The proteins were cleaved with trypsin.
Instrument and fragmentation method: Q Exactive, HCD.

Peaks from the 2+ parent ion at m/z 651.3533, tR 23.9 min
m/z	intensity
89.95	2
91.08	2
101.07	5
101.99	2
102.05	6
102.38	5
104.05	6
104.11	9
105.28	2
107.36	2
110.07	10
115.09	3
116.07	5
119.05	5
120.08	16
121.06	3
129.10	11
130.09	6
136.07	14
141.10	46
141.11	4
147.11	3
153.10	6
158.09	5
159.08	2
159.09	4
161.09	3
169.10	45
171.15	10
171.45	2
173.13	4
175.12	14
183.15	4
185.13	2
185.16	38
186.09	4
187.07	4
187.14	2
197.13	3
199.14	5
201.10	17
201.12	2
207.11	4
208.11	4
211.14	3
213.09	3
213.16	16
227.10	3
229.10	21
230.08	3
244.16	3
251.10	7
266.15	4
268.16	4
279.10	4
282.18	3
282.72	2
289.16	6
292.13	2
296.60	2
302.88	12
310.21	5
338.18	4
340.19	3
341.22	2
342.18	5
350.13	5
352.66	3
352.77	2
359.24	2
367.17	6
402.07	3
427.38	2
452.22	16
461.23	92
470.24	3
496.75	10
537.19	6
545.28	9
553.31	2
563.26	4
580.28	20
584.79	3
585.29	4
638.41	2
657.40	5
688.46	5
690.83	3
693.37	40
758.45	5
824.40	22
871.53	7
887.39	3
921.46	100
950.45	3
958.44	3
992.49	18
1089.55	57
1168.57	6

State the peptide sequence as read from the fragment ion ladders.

Neutral mass 1300.692 Da (precursor m/z 651.3533, 2+).

Stepping through the y ions from the C-terminus, beginning from water plus a proton (19.018):
y1 175.12: +156.10 = R
y(n) 289.16: +114.04 = a gap consistent with N, or G + G
y(n) 452.22: +163.06 = Y
y(n) 580.28: +128.06 = Q
y(n) 693.37: +113.09 = L/I
y(n) 824.40: +131.03 = M
y(n) 921.46: +97.06 = P
y(n) 992.49: +71.03 = A
y(n) 1089.55: +97.06 = P
Gap between the last y ion and the whole peptide (MH+): 212.15 = maybe L/I + V; order not shown

b ladder (N-terminus first), start = proton (1.007):
b2 213.16: +212.15 = maybe L/I + V; order not shown
b3 310.21: +97.05 = P

These singly charged ions give only part of the sequence: [gap 212.15]PAPMLQY[gap 114.04]R. Read L as L or I.

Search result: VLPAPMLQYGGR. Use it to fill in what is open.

VL weighs 212.152, for the gap of 212.15.
GG weighs 114.043, for the gap of 114.04.
Whole peptide: calculated 1300.696 Da, measured 1300.692.

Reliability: 99%
Explained peaks: Imm-Q at 101.07, Imm-M at 104.05, Imm-Y at 136.07, internal PA-CO at 141.10, y1-NH3 at 158.09, internal PA at 169.10, y1 at 175.12, internal LP-CO at 183.15, a2 at 185.16, internal PM-CO at 201.10, internal LP at 211.14, b2 at 213.16, internal PM at 229.10, internal PAP at 266.15, internal LPA at 282.18, y3 at 289.16, internal QY at 292.13, b3 at 310.21, internal PML at 342.18, y4 at 452.22, y8(2+) at 461.23, internal PMLQ at 470.24, y9(2+) at 496.75, y10(2+) at 545.28, y5-NH3 at 563.26, y5 at 580.28, y6 at 693.37, y7 at 824.40, y8 at 921.46, y9 at 992.49, y10 at 1089.55